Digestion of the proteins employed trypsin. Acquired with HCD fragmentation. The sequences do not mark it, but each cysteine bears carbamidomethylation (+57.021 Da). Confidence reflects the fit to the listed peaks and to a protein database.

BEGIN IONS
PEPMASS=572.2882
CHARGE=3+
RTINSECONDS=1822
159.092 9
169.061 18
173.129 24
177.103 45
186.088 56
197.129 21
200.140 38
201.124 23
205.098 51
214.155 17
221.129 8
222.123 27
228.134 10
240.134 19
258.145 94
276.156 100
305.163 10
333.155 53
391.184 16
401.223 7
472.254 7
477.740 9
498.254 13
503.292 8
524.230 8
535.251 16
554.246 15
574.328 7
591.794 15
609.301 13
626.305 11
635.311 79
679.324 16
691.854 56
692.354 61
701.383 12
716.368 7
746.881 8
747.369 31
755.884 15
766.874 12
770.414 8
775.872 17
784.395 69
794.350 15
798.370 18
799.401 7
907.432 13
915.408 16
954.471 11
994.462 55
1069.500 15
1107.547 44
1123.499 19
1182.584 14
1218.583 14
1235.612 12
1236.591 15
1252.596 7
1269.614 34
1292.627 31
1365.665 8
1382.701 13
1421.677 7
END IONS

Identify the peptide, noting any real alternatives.
FGQLSLDRPFYDEK [0.99]

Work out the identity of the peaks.
173.13 int LS-CO | 177.10 a2 | 186.09 int GQ | 201.12 int LS | 205.10 b2 | 258.15 y2-H2O | 276.16 y2 | 305.16 a3 | 333.16 b3 | 391.18 y3 | 472.25 int SLDR | 477.74 y7²⁺ | 535.25 y8²⁺ | 554.25 y4 | 591.79 y9²⁺ | 626.31 y10-H2O²⁺ | 635.31 y10²⁺ | 691.85 y11²⁺ | 692.35 y11²⁺ iso1 | 746.88 y12-H2O²⁺ | 747.37 y12-NH3²⁺ | 755.88 y12²⁺ | 775.87 b13-H2O²⁺ | 784.40 y13²⁺ | 798.37 y6 | 954.47 y7 | 1069.50 y8 | 1182.58 y9 | 1252.60 y10-NH3 | 1269.61 y10 | 1365.67 y11-NH3 | 1382.70 y11 | 1421.68 b12-H2O

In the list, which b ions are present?
b2 and b3.